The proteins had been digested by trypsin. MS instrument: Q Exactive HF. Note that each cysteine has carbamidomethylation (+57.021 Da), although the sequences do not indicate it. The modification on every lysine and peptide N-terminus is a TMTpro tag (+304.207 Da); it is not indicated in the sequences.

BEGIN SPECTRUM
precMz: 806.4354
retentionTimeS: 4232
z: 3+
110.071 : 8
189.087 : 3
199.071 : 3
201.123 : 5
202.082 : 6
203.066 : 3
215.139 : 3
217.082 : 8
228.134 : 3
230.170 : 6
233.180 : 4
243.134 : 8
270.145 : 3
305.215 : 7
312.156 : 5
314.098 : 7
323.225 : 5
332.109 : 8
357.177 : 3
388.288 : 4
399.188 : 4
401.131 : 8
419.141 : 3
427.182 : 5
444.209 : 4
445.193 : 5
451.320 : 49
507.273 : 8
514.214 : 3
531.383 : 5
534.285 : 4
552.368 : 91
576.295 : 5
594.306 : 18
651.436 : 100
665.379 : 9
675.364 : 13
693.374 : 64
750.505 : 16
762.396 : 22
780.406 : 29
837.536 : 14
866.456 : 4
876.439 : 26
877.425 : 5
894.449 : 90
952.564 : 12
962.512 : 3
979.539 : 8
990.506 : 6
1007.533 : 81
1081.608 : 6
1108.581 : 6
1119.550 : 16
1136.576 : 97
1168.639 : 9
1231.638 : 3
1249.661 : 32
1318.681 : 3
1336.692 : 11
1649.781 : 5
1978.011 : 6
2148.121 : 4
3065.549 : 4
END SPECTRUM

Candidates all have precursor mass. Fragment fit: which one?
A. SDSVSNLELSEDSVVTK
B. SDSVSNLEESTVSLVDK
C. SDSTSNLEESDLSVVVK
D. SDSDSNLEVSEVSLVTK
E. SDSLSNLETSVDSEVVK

Chosen: A (SDSVSNLELSEDSVVTK).

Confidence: 99%
Annotation: 189.087 int(SE-CO), 199.071 int(SE-H2O), 201.123 int(LS), 202.082 int(SN), 203.066 int(DS), 215.139 int(LE-CO), 217.082 int(SE), 228.134 int(NL), 243.134 int(LE), 305.215 cleaved tag, 314.098 int(SED-H2O), 332.109 int(SED), 357.177 int(NLE), 419.141 int(SEDS), 444.209 int(SNLE), 445.193 int(LSED), 451.320 y_1+, 507.273 b_2+, 552.368 y_2+, 576.295 b_3-H2O+, 594.306 b_3+, 651.436 y_3+, 665.379 a_4+, 675.364 b_4-H2O+, 693.374 b_4+, 750.505 y_4+, 762.396 b_5-H2O+, 780.406 b_5+, 837.536 y_5+, 866.456 a_6+, 876.439 b_6-H2O+, 877.425 b_6-NH3+, 894.449 b_6+, 952.564 y_6+, 979.539 a_7+, 990.506 b_7-NH3+, 1007.533 b_7+, 1081.608 y_7+, 1108.581 a_8+, 1119.550 b_8-NH3+, 1136.576 b_8+, 1168.639 y_8+, 1249.661 b_9+, 1318.681 b_10-H2O+, 1336.692 b_10+, 1649.781 b_13-H2O+